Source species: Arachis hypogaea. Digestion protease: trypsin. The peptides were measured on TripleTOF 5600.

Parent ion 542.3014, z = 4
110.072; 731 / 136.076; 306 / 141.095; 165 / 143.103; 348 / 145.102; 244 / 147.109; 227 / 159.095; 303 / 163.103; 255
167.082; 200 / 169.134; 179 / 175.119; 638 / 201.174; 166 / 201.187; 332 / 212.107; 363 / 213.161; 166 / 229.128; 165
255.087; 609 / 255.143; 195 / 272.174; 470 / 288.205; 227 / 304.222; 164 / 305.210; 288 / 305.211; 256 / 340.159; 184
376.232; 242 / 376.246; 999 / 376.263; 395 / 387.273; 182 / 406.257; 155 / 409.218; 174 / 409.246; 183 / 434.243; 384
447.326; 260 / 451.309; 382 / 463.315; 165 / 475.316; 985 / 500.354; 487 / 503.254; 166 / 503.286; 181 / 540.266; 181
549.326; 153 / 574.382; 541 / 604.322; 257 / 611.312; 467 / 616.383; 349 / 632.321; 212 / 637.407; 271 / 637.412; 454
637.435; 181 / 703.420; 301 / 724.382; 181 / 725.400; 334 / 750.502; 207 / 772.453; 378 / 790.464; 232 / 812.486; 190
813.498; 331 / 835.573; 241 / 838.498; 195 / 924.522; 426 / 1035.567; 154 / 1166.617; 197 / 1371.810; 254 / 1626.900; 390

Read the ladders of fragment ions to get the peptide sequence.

At charge 4+, a precursor m/z of 542.3014 gives a neutral mass of 2165.176 Da.

Reading from the C-terminal end, the y series starts at water plus a proton (19.018):
y1 175.119: +156.101 = R
y2 272.174: +97.055 = P
y3 409.218: +137.044 = H
y4 540.266: +131.048 = M
y5 611.312: +71.046 = A
y6 724.382: +113.070 = L/I
y(n) 1166.617: +442.235 = a gap that this step does not resolve
Step from the last y ion to MH+: 999.57 = a gap that this step does not resolve

From the N-terminus, the b series, with one proton (1.007) as its origin:
b1 376.246: +375.239 = A with the terminal +304.21
b2 475.316: +99.070 = V
b3 574.382: +99.066 = V
b4 703.420: +129.038 = E
b5 790.464: +87.044 = S

From b 790.464, y 1166.617 and the neutral mass: 210.11 = a gap that this step does not resolve

These steps get as far as [iTRAQ8plex]-AVVES[210.11 Da][442.235 Da]LAMHPR, leaving the gaps open. Leu and Ile weigh the same, so both are written L.

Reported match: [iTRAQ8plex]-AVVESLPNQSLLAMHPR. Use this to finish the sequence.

LP weighs 210.137, for the gap of 210.11.
NQSL weighs 442.218, for the gap of 442.235.
Calculated mass 2165.193 Da; observed 2165.176 Da.

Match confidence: very high, 99%
Assigned peaks: 175.119 y1, 272.174 y2, 409.218 y3, 540.266 y4, 611.312 y5, 724.382 y6, 924.522 y8, 1166.617 y10, 632.321 y11++, 376.246 b1, 475.316 b2, 574.382 b3, 703.420 b4, 790.464 b5, 1626.900 b13, 255.143 y2-NH3, 1035.567 y9-NH3, 772.453 b5-H2O, 447.326 a2, 340.159 internal PNQ, 110.072 imm. H, 305.210 whole tag